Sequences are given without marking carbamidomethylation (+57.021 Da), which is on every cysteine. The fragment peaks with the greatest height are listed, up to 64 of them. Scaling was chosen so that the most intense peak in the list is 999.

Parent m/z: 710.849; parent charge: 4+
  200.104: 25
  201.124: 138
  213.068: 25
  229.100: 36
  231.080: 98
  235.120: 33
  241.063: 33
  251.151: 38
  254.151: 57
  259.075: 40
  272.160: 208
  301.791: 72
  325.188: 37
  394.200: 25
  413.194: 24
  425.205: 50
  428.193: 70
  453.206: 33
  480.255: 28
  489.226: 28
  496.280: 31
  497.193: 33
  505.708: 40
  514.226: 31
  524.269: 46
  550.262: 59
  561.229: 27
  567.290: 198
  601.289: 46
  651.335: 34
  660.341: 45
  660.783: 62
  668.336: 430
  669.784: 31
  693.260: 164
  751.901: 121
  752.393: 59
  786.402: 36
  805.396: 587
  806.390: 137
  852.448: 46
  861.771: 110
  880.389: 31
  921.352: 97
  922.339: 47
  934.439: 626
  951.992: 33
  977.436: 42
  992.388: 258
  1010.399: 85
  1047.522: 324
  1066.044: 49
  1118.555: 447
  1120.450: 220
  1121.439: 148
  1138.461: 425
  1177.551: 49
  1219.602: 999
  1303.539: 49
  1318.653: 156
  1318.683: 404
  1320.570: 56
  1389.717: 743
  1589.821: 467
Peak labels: 1219.602 = y11, 1389.717 = y13, 934.439 = y8, 805.396 = y7, 1589.821 = y15, 1118.555 = y10, 668.336 = y6, 1138.461 = b10, 1318.683 = y12, 1047.522 = y9, 1120.450 = b10-H2O, 272.160 = SLA internal, 567.290 = y5, 1121.439 = b10-NH3, 201.124 = LS internal, 751.901 = y14++, 861.771 = y24+++, 660.783 = b12-H2O++, 550.262 = y5-NH3, 254.151 = SLA-H2O internal, 1320.570 = b12-H2O, 1066.044 = y20++, 524.269 = y9++, 251.151 = LH internal, 229.100 = PM internal, 786.402 = y15-H2O++, 651.335 = y12-NH3++, 453.206 = SDLH internal, 951.992 = y18++, 235.120 = HP internal, 669.784 = b12++, 480.255 = y4, 561.229 = b10-NH3++, 394.200 = y7-H2O++
Best hit: CPSDLHPMAQ[Deamidated]LSLAVTALEHTSSFAR, probability 0.25

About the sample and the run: organism=Sordaria macrospora. The proteins had been digested by trypsin.